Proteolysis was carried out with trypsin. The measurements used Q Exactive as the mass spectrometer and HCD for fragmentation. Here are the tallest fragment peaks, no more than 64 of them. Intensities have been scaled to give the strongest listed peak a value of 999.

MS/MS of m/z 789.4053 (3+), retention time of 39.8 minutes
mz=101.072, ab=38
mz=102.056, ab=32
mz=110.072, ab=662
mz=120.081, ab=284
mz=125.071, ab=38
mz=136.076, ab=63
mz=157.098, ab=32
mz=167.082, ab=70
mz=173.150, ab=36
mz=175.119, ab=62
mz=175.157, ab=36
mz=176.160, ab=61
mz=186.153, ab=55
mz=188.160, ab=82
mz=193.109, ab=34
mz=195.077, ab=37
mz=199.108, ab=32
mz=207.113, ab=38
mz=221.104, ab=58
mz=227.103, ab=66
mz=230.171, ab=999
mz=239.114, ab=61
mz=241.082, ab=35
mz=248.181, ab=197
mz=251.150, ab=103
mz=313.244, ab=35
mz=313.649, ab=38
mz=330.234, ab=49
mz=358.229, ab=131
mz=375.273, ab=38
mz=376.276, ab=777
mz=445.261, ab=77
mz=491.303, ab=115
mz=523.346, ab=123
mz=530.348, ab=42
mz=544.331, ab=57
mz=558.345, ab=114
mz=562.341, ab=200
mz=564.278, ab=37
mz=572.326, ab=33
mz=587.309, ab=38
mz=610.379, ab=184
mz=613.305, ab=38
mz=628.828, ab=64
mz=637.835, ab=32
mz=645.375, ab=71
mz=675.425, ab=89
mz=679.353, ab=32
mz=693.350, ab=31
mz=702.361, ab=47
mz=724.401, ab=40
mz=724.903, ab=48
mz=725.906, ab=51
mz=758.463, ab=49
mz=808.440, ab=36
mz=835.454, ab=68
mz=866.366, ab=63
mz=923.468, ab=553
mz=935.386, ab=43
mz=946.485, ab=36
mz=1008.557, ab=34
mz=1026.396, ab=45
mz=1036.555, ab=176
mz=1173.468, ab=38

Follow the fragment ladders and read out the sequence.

Taking the precursor at m/z 789.4053 with its charge of 3+, we get a neutral mass of 2365.194 Da.

y fragments, read from the C-terminus, starting with one water and one proton (19.018):
y1 376.276: +357.258 = K(+229.16)
y2 491.303: +115.027 = D
y3 562.341: +71.038 = A
y4 675.425: +113.084 = L/I
y5 835.454: +160.029 = C(+57.02)
From the final y ion to the full peptide (MH+): 1530.75 = unidentified residues

b series, N-terminal residue first, counted from a proton (1.007):
b1 358.229: +357.222 = Q with the terminal +229.16
b2 445.261: +87.032 = S
b3 558.345: +113.084 = L/I
b4 645.375: +87.030 = S
b5 808.440: +163.065 = Y
b6 923.468: +115.028 = D
b7 1036.555: +113.087 = L/I

b 1036.555 plus y 835.454 differs from the neutral mass plus two protons by 495.20 = unidentified residues

These singly charged ions give only part of the sequence: (tmt)-QSLSYDL<495.20>C(cam)LADK(tmt). Each L may be isoleucine.

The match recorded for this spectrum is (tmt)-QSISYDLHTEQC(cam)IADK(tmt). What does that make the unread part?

- HTEQ: calculated 495.208, observed 495.20
Peptide mass: 2365.199 Da (calculated).

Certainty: near certain, 99%
Ion assignments: 376.276 is y1+ | 491.303 is y2+ | 562.341 is y3+ | 675.425 is y4+ | 835.454 is y5+ | 358.229 is b1+ | 445.261 is b2+ | 558.345 is b3+ | 645.375 is b4+ | 808.440 is b5+ | 923.468 is b6+ | 1036.555 is b7+ | 587.309 is b8++ | 637.835 is b9++ | 702.361 is b10++ | 544.331 is y3-H2O+ | 946.485 is y6-NH3+ | 628.828 is b9-H2O++ | 693.350 is b10-H2O++ | 330.234 is a1+ | 530.348 is a3+ | 1008.557 is a7+ | 221.104 is int(HT-H2O) | 239.114 is int(HT) | 251.150 is int(LH) | 101.072 is imm Q | 102.056 is imm E | 110.072 is imm H | 136.076 is imm Y | 230.171 is intact tag